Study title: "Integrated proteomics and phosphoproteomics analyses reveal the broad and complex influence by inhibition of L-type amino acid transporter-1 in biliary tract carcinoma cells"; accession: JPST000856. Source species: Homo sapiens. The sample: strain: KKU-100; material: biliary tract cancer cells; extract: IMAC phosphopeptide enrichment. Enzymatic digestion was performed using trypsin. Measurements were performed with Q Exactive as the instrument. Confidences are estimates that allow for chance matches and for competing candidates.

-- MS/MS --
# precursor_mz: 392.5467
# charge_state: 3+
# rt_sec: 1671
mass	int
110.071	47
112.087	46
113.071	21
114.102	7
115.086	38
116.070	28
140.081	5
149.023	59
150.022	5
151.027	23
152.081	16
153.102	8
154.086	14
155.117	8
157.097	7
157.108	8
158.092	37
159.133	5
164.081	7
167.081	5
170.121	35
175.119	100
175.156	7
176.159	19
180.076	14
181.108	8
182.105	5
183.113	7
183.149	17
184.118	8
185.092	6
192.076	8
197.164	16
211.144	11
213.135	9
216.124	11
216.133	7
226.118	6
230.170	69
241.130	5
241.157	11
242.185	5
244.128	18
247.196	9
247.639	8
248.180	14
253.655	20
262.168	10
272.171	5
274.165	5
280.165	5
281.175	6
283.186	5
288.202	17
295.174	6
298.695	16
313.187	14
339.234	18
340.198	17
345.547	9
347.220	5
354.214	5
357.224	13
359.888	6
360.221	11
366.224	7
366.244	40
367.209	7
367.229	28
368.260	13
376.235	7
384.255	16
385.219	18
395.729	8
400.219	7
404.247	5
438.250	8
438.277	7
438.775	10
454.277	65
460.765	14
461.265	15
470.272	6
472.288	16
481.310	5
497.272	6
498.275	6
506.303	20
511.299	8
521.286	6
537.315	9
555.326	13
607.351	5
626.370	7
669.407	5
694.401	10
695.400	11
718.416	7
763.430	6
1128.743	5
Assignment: [+229.1629]-HRTPS[+79.9663]LR
Reliability: 80%
Close rivals: [+229.1629]-HRT[+79.9663]PSLR, probability 20%
Source protein: Isoform Gamma of Paxillin (PXN, P49023-3); Organism: Homo sapiens; Measured neutral mass: 1174.618 Da
Interpreted peaks, taking the likeliest candidate: 175.119 y1 | 288.202 y2 | 367.229 b1 | 184.118 b1²⁺ | 262.168 b2²⁺ | 157.108 y1-H2O | 158.092 y1-NH3 | 357.224 y3-H3PO4 | 454.277 y4-H3PO4 | 555.326 y5-H3PO4 | 506.303 b2-NH3 | 253.655 b2-NH3²⁺ | 607.351 b3-NH3 | 395.729 b5-H3PO4²⁺ | 339.234 a1 | 359.888 precursor-H3PO4³⁺ | 110.071 imm H | 112.087 imm R-NH3 | 230.170 cleaved tag